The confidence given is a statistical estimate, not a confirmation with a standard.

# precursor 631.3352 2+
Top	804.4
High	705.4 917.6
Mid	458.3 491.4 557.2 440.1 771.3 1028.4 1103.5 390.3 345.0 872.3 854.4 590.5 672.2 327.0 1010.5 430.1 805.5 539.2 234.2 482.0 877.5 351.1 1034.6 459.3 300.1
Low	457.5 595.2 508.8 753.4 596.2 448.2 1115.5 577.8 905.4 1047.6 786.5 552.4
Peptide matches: {"SAGEIVDVTGVSK": 0.99}
Mods: none
Error: -0.2 ppm
Intensity explained: 86%
Bonds covered: 9 of 12
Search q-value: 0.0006
Species: Bacillus subtilis
Neutral mass: 1260.656 Da
Specificity: one end was not made by the enzyme
Order not shown by the fragments: S1-A2, G3-E4, G10-V11
Labelled peaks: 804.4 [y8], 705.4 [y7], 917.6 [y9], 458.3 [b5], 491.4 [y5], 557.2 [b6], 440.1 [b5-H2O], 771.3 [b8], 1028.4 [b11], 1103.5 [y11], 390.3 [y4], 345.0 [b4], 872.3 [b9], 854.4 [b9-H2O], 590.5 [y6], 672.2 [b7], 327.0 [b4-H2O], 1010.5 [b11-H2O], 430.1 [a5], 805.5 [y8 isotope], 539.2 [b6-H2O], 234.2 [y2], 753.4 [b8-H2O], 1115.5 [b12], 786.5 [y8-H2O], 552.4 [y11++]

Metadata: The material is from Bacillus subtilis subsp. subtilis str. 168. Sample details: strain: 168; material: cells; medium: LB; extract: anti-FLAG affinity pull-down, in-gel tryptic digest. Cleavage enzyme: trypsin. The peptides were measured on Q Exactive Plus. Low-resolution MS/MS; allow 0.5 m/z on fragment masses.